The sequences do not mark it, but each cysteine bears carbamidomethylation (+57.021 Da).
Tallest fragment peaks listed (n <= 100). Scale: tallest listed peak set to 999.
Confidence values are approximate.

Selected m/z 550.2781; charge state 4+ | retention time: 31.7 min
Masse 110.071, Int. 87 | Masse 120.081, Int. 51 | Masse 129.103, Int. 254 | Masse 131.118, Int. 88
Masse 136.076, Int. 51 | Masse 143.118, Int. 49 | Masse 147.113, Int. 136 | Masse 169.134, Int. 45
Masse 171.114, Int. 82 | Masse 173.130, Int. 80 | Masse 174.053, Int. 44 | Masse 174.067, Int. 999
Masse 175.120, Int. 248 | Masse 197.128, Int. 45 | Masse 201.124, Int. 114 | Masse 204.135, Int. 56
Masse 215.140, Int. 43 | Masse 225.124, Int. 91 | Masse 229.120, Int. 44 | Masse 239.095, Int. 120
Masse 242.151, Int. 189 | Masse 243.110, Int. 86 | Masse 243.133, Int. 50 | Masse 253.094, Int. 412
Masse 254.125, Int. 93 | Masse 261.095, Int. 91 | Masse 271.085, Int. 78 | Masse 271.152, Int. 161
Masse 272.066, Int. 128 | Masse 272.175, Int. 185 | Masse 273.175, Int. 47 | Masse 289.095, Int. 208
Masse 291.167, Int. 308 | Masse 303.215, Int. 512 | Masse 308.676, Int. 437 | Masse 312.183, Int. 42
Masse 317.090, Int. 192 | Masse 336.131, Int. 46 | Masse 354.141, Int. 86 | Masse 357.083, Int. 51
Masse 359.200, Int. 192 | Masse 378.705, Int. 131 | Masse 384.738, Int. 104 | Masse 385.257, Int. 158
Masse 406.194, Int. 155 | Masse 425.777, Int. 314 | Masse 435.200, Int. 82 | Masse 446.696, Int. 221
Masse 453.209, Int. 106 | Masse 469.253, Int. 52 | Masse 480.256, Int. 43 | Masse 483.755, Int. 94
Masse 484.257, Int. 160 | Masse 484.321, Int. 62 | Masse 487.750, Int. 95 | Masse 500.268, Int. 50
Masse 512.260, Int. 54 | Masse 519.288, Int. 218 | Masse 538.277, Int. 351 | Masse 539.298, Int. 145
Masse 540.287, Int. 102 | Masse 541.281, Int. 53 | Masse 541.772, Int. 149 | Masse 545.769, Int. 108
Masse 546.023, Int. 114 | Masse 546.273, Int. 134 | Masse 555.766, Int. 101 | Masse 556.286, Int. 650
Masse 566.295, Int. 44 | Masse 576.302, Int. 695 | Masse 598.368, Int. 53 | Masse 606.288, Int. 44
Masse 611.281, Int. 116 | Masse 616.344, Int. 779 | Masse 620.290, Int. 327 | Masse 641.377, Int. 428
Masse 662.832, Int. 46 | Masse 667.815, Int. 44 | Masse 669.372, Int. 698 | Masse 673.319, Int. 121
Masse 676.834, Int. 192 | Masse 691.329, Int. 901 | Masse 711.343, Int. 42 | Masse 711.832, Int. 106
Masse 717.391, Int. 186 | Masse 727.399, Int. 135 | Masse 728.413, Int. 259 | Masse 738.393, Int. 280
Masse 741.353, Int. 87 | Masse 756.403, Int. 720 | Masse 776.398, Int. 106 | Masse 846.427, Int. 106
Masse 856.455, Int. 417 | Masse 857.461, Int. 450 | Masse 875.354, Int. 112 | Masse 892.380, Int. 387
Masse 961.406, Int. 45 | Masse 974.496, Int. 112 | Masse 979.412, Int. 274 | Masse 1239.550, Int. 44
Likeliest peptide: DHTVKPVSDMELETPTDKR
Chance of being right: 0.99
Elemental formula: C92H152N26O34S
Calculated mass: 2197.0685 Da
Precursor mass error: +6.7 ppm
Intensity explained: 26%
Cleavages seen: 13 of 18
Measured neutral mass: 2197.083 Da
Annotation:
616.34: y5
303.22: y2
308.68: y5++
253.09: b2
620.29: b11++
175.12: y1
519.29: y4
676.83: b12++
359.20: y6++
717.39: y6
546.27: precursor-NH3++++ isotope
611.28: b11-H2O++
546.02: precursor-NH3++++
545.77: precursor-H2O++++
846.43: y7
453.21: b4
555.77: b10++
741.35: b13++
110.07: imm H
354.14: b3
435.20: b4-H2O
336.13: b3-H2O
667.82: y11++
480.26: y8++
711.34: y12++

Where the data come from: Biological source: Homo sapiens. How were the ions fragmented? By HCD.